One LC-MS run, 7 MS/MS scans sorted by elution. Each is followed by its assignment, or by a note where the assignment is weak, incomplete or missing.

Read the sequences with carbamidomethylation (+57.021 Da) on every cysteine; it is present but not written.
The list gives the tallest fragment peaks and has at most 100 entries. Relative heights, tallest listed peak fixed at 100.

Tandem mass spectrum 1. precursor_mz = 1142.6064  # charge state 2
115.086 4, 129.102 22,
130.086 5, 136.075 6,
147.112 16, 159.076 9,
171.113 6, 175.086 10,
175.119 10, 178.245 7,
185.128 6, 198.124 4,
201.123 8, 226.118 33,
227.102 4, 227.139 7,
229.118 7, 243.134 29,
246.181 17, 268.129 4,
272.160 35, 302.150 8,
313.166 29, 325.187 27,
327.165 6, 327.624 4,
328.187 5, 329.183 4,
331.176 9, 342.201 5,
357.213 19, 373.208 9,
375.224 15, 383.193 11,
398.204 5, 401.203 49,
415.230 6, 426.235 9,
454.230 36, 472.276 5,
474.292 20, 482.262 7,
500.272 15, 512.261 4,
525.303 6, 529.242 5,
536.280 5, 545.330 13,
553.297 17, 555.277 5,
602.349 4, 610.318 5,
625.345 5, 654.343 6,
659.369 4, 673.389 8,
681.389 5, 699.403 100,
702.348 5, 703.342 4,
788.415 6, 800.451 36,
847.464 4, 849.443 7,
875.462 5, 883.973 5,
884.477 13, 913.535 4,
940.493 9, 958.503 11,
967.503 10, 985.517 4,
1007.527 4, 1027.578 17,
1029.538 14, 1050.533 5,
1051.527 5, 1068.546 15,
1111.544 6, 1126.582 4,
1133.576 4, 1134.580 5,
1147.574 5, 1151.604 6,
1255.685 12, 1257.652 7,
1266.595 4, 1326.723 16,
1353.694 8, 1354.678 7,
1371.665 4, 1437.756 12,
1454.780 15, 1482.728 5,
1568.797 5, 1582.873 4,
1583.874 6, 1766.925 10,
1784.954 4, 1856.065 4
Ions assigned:
147.112 y1 +K
246.181 y2 +V
375.224 y3 +E
474.292 y4 +V
602.349 y5 +Q
699.403 y6 +P
800.451 y7 +T
913.535 y8 +I
1027.578 y9 +N
1255.685 y11 +LD
1326.723 y12 +A
1454.780 y13 +Q
1582.873 y14 +K
1784.954 y15 +W(ox)
159.076 b2 +SA
272.160 b3 +L
401.203 b4 +E
500.272 b5 +V
702.348 b6 +W(ox)
958.503 b8 +KQ
1029.538 b9 +A
1257.652 b11 +LD
129.102 y1-H2O
130.086 y1-NH3
357.213 y3-H2O
681.389 y6-H2O
1437.756 y13-NH3
1766.925 y15-H2O
883.973 y15-H2O^2
884.477 y15-NH3^2
383.193 b4-H2O
482.262 b5-H2O
940.493 b8-H2O
1353.694 b12-H2O
1354.678 b12-NH3
1568.797 b14-NH3
373.208 a4
472.276 a5
185.128 internal AL
198.124 internal PQ-CO
201.123 internal EV-CO
226.118 internal PQ
229.118 internal EV
243.134 internal LE
302.150 internal VW(ox)
325.187 internal PQV
327.165 internal TPQ
328.187 internal VEV
329.183 internal NIT
331.176 internal W(ox)K
342.201 internal LEV
426.235 internal NITP
454.230 internal PQVE
553.297 internal PQVEV
1583.874 y14+i
Top candidate: SALEVW(ox)KQALDNITPQVEVK
Estimated probability: 0.90
Alternative assignments: -
PTMs: oxidation on W6
Formula: C102H166N26O33
Observed mass: 2283.198 Da

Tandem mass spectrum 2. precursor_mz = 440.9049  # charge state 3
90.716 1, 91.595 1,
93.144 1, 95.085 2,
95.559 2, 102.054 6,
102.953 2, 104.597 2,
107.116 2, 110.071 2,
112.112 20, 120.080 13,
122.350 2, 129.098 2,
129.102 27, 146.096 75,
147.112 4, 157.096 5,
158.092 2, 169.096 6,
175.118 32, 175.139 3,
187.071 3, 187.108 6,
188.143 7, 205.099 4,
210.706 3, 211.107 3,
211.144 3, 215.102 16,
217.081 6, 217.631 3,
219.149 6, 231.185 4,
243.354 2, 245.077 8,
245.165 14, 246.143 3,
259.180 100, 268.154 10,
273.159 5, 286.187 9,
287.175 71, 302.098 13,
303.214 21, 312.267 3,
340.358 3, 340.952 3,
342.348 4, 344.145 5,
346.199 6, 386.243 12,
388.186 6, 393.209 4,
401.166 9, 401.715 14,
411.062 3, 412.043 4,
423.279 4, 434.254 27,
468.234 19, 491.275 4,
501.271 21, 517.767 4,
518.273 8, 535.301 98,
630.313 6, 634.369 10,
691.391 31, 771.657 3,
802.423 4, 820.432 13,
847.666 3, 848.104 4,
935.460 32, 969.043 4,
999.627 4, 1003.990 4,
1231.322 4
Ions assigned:
175.118 y1 +R
303.214 y2 +K
434.254 y3 +M
217.631 y3^2
535.301 y4 +T
268.154 y4^2
634.369 y5 +V
691.391 y6 +G
346.199 y6^2
820.432 y7 +E
935.460 y8 +D
468.234 y8^2
517.767 y9^2 +V
287.175 b2 +(+26)-IF
386.243 b3 +V
501.271 b4 +D
630.313 b5 +E
158.092 y1-NH3
286.187 y2-NH3
518.273 y4-NH3
802.423 y7-H2O
401.715 y7-H2O^2
112.112 a1
259.180 a2
129.102 internal GV-CO
157.096 internal GV
187.071 internal EG
187.108 internal VD-CO
215.102 internal VD
217.081 internal DE-CO
245.077 internal DE
302.098 internal DEG
344.145 internal VDE
401.166 internal VDEG
102.054 imm E
120.080 imm F
Top candidate: (+26)-IFVDEGVTMKR
Estimated probability: 0.90
Alternative assignments: -
PTMs: an acetaldehyde adduct on the N-terminus
Protein: Large ribosomal subunit protein uL22 (rplV, A0A0H5B632)
Residues: 93-103
Protein's organism: Prevotella intermedia
Observed mass: 1319.693 Da

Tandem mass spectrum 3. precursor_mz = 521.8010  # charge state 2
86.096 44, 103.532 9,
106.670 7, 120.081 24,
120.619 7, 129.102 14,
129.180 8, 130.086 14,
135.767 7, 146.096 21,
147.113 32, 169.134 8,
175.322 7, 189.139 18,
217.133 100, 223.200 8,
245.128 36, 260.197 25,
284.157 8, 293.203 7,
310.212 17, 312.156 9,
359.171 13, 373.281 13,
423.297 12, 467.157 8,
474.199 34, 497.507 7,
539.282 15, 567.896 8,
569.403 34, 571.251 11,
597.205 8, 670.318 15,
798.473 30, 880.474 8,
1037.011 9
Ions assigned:
147.113 y1 +K
260.197 y2 +I
373.281 y3 +L
569.403 y5 +PV
798.473 y7 +ND
245.128 b2 +(+26)-FA
359.171 b3 +N
474.199 b4 +D
571.251 b5 +P
670.318 b6 +V
129.102 y1-H2O
130.086 y1-NH3
146.096 a1
217.133 a2
310.212 internal PVL
312.156 internal DPV
423.297 internal PVLI
86.096 imm L/I
120.081 imm F
Top candidate: (+26)-FANDPVLIK
Estimated probability: 0.90
Alternative assignments: -
PTMs: an acetaldehyde adduct on the N-terminus
Observed mass: 1041.587 Da

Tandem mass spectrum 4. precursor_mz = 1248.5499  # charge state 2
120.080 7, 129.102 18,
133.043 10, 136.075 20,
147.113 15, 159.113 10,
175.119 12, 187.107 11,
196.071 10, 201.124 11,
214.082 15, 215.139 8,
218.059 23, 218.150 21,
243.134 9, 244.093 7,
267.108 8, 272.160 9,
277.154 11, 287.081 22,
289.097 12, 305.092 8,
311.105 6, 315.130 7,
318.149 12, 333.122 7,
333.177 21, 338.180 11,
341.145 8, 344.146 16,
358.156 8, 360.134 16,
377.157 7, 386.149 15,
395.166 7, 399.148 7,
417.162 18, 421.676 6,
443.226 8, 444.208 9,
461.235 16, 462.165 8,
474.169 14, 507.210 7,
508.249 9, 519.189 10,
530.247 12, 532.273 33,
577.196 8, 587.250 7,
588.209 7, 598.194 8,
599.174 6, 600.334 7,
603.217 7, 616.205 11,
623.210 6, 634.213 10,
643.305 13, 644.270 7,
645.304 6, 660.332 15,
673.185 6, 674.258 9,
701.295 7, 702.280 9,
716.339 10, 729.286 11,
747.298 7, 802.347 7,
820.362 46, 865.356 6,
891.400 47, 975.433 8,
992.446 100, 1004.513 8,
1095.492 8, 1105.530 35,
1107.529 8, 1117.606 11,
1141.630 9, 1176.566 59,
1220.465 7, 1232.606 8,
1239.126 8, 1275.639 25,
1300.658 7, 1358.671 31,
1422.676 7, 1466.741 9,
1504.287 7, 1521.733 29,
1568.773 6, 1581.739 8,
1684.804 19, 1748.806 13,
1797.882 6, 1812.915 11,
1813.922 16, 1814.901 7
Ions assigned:
147.113 y1 +K
218.150 y2 +A
333.177 y3 +D
461.235 y4 +Q
532.273 y5 +A
660.332 y6 +Q
820.362 y7 +C
891.400 y8 +A
992.446 y9 +T
1105.530 y10 +I
1176.566 y11 +A
1275.639 y12 +V
1422.676 y13 +M(ox)
1748.806 y15 +YY
218.059 b2 +GC
305.092 b3 +S
519.189 b5 +VD
634.213 b6 +D
747.298 b7 +I
1220.465 b10 +YYM(ox)
129.102 y1-H2O
201.124 y2-NH3
443.226 y4-H2O
444.208 y4-NH3
643.305 y6-NH3
802.347 y7-H2O
1358.671 y13-CH4SO
1521.733 y14-CH4SO
1684.804 y15-CH4SO
1797.882 y16-CH4SO
287.081 b3-H2O
386.149 b4-H2O
616.205 b6-H2O
729.286 b7-H2O
159.113 internal SV-CO
187.107 internal SV
215.139 internal IT
244.093 internal QD
277.154 internal IY
289.097 internal CQ
311.105 internal YM(ox)
315.130 internal AQD
318.149 internal M(ox)VA
333.122 internal TAC
344.146 internal DDI
360.134 internal ACQ
417.162 internal SVDD
462.165 internal CSVD
474.169 internal YYM(ox)
507.210 internal DDIY
587.250 internal IYYM(ox)
133.043 imm C(cam)
136.075 imm Y
Top candidate: GCSVDDIYYM(ox)VAITACQAQDAK picked at isotope +1
Estimated probability: 0.99
Alternative assignments: -
PTMs: oxidation on M10
Formula: C104H163N27O38S3
Observed mass: 2495.085 Da (M+1 peak)

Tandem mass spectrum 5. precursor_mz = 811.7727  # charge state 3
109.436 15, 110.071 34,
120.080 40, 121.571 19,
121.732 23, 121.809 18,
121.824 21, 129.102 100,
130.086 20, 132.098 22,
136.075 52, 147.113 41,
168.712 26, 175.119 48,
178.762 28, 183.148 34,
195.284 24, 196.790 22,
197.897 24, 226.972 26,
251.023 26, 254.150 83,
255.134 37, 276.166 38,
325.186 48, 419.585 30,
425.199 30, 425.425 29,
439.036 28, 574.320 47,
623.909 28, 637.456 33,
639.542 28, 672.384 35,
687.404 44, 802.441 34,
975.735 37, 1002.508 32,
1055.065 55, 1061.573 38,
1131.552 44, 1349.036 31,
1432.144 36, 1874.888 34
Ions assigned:
147.113 y1 +K
574.320 y5
687.404 y6 +I
1002.508 y9 +DEA
1131.552 y10 +E
1055.065 y18^2
254.150 b2 +(+26)-LN
325.186 b3 +A
672.384 b6 +PHL
1061.573 b9 +LFE
129.102 y1-H2O
130.086 y1-NH3
110.071 imm H
120.080 imm F
Top candidate: (+26)-LNAPHLLFEKIEDEAIDAQLK
Estimated probability: 0.40
Alternative assignments: -
Observed mass: 2432.296 Da

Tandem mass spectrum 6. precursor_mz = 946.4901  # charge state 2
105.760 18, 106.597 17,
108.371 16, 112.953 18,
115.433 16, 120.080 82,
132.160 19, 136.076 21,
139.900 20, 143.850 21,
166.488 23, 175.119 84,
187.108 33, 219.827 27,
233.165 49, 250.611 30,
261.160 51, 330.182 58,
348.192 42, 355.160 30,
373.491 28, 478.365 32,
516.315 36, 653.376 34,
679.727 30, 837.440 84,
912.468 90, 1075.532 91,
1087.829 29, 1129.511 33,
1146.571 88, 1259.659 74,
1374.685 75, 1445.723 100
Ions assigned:
175.119 y1 +R
516.315 y4 +ILD
653.376 y5 +H
912.468 y7 +GW(ox)
1075.532 y8 +Y
1146.571 y9 +A
1259.659 y10 +L
1374.685 y11 +D
1445.723 y12 +A
261.160 b2 +FL
348.192 b3 +S
837.440 y6-H2O
330.182 b3-H2O
233.165 a2
187.108 internal SV
120.080 imm F
136.076 imm Y
Top candidate: FLSVADLAYGW(ox)HILDR
Estimated probability: 0.75
Alternative assignments: -
Observed mass: 1890.966 Da

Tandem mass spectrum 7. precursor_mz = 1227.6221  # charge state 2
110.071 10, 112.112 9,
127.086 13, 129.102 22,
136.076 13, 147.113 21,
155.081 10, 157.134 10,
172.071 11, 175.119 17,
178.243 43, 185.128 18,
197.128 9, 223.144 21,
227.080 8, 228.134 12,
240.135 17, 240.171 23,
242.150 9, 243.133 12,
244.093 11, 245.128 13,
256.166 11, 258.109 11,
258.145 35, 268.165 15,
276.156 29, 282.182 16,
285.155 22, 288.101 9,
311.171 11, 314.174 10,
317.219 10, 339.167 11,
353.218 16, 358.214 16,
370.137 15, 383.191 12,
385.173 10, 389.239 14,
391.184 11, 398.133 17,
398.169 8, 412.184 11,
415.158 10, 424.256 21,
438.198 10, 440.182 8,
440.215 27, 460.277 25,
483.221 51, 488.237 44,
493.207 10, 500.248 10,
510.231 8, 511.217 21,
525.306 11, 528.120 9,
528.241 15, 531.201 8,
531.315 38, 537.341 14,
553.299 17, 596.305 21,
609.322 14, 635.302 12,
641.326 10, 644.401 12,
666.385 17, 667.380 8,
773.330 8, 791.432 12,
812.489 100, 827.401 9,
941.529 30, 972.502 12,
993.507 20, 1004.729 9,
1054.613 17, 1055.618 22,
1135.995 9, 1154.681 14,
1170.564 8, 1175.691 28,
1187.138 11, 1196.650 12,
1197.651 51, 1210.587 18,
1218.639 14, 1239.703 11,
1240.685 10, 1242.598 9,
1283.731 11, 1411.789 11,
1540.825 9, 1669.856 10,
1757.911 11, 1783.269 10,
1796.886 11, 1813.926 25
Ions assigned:
147.113 y1 +K
276.156 y2 +E
389.239 y3 +L
460.277 y4 +A
531.315 y5 +A
644.401 y6 +I
812.489 y8 +PA
941.529 y9 +E
1054.613 y10 +I
1540.825 y14
1669.856 y15 +E
1813.926 y17 +GS
244.093 b3 +AGD
415.158 b5 +NG
528.241 b6 +L
641.326 b7 +L
129.102 y1-H2O
258.145 y2-H2O
1796.886 y17-NH3
398.133 b5-NH3
510.231 b6-H2O
511.217 b6-NH3
500.248 a6
256.166 internal AIA
282.182 internal PAI
285.155 internal NGL
314.174 internal ALE
353.218 internal PAIA
424.256 internal PAIAA
537.341 internal PAIAAL
1055.618 y10+i
Top candidate: AGDNGLLGSEEQ(deam)EVIEPAIAALEK
Estimated probability: 0.40
Alternative assignments: -
Observed mass: 2453.230 Da

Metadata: This sample is of Prevotella intermedia ATCC 25611 = DSM 20706 origin. Anaerobic culture 24 h; membrane, vesicle and culture fluid fractions; partial TFMS deglycosylation; SDS-PAGE into 12 gel segments, in-gel trypsin digestion; nanoLC-MS/MS on Orbitrap Fusion Lumos with FAIMS (-25/-45 V), HCD and targeted CID. The proteins underwent trypsin digestion. The instrument in this experiment was Orbitrap Fusion Lumos.